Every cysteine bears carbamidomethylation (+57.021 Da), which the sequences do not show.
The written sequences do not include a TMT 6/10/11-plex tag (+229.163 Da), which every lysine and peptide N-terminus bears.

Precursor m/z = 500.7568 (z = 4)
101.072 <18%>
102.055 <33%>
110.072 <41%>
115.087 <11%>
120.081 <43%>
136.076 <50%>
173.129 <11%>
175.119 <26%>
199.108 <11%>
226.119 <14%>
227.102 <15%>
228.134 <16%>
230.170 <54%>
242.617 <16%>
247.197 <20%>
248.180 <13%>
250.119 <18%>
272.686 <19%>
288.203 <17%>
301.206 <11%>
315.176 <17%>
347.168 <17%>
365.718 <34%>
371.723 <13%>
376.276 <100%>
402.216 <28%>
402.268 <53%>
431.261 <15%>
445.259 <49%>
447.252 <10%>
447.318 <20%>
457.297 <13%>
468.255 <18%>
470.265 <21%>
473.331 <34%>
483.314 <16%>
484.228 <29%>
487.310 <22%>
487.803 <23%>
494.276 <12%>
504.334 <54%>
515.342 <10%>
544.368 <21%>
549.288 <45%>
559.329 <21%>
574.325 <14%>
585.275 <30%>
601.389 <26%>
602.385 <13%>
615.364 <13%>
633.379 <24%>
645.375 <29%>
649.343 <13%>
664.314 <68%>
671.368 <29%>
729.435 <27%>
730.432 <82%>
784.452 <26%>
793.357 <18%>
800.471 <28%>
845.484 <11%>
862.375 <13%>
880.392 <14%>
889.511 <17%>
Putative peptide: GDFDESLNYPEQK, probability 0.99
Error: +2.0 ppm; Backbone bonds with an ion: 10 of 12; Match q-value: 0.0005; Protein's organism: Rattus norvegicus; Stretches of unproven order: G1-D2, L7-N8
Ions assigned: {"imm. Q": 101.072, "imm. E": 102.055, "imm. F": 120.081, "imm. Y": 136.076, "whole tag": 230.170, "y4++": 365.718, "y1": 376.276, "b2": 402.216, "y5++": 447.252, "y2-NH3": 487.310, "y2": 504.334, "b3": 549.288, "y3-H2O": 615.364, "y3": 633.379, "b4": 664.314, "y4": 730.432, "b5": 793.357, "b6-H2O": 862.375, "b6": 880.392}
Probable second peptide in the scan: LESLGALTHGDR (3+, m/z 499.95): y1 175.119, y3 347.168, y4 484.228, b3 559.329, y5 585.275, b5 729.435, b6 800.471

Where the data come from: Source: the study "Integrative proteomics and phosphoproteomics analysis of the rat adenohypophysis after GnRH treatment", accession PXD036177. The biological material was derived from Rattus norvegicus. Sample conditions: material: adenohypophysis; multiplexed conditions: negative control and GnRH (gonadorelin) treated. The digest was prepared with trypsin. Mass spectrometer: Q Exactive HF. Fragmentation method: HCD.